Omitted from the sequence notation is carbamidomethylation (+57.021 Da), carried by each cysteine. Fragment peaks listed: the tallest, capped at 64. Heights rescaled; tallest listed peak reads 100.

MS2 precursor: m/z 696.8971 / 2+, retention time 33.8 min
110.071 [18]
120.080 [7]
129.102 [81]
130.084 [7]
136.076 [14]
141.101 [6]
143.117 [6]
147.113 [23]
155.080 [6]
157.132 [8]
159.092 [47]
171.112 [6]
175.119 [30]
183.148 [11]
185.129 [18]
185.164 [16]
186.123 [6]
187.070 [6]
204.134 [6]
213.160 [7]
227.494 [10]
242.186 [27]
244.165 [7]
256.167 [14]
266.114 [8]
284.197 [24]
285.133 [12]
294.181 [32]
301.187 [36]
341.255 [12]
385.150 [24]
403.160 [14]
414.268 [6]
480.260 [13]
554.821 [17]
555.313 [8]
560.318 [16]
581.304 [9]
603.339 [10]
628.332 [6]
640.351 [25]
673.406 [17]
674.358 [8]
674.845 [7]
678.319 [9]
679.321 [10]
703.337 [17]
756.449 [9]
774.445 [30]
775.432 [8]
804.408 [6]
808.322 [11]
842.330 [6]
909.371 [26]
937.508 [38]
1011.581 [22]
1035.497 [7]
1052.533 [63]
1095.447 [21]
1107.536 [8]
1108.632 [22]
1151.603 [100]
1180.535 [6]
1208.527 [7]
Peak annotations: imm Y = 136.076, y1 = 175.119, b2 = 242.186, b3 = 341.255, y5 = 560.318, y11++ = 640.351, y6 = 673.406, y7 = 774.445, y8 = 937.508, y9-NH3 = 1035.497, y9 = 1052.533, y10 = 1151.603
Sequence: IKVDYTLSIANR
Estimated confidence: 0.99
Close rivals: nothing close
Molecular formula: C62H105N17O19
Calculated mass: 1391.7773 Da
Bond coverage: 8 of 11
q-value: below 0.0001
From protein: Serpin family B member 12 (SERPINB12, E1BDF5)
Protein's organism: Bos taurus
Order not shown by the fragments: S8-N11
Likely also present: IAIWTTECENR [z=2] - b2 = 185.129, y6 = 808.322, y7 = 909.371, y8 = 1095.447, y9 = 1208.527

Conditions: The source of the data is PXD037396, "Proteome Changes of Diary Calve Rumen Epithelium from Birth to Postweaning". Sample source (organism): Bos taurus. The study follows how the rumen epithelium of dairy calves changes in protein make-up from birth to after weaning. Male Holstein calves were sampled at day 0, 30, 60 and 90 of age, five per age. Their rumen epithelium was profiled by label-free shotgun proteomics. Proteolysis was carried out with trypsin. MS/MS on Q Exactive HF, fragmentation by HCD.